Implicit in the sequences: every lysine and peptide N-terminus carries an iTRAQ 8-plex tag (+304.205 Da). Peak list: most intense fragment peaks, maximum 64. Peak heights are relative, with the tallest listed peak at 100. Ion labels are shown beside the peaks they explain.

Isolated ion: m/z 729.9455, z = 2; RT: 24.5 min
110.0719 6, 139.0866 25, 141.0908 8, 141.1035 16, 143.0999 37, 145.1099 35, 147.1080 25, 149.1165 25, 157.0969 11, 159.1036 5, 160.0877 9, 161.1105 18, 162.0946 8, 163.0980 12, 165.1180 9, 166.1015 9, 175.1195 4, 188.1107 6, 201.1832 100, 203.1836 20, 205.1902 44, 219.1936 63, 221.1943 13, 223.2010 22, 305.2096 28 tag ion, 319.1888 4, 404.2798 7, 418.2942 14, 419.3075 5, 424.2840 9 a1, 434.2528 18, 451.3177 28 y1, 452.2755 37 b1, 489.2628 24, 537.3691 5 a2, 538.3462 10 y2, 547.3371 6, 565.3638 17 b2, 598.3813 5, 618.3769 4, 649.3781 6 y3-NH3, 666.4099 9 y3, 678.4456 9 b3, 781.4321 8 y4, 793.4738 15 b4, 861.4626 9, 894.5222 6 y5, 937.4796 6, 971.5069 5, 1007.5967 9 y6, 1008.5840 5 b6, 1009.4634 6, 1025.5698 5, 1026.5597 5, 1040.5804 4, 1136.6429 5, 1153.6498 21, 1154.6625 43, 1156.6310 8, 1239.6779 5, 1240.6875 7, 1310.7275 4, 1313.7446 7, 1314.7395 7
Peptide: FLLDQSK, 0.90
Modified residues: only the fixed ones | Chemical formula: C53[13C]14H111N15[15N]2O18 | Error: +4.2 ppm | Intensity explained: 21% | Cleavages seen: 6 of 6 | Neutral mass: 1457.876 Da | Order not shown by the fragments: none

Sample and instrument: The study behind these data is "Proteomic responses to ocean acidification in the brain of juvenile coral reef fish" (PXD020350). Material from Acanthochromis polyacanthus was analysed. Protein cleavage by trypsin. The experiment used Q Exactive HF as its mass spectrometer.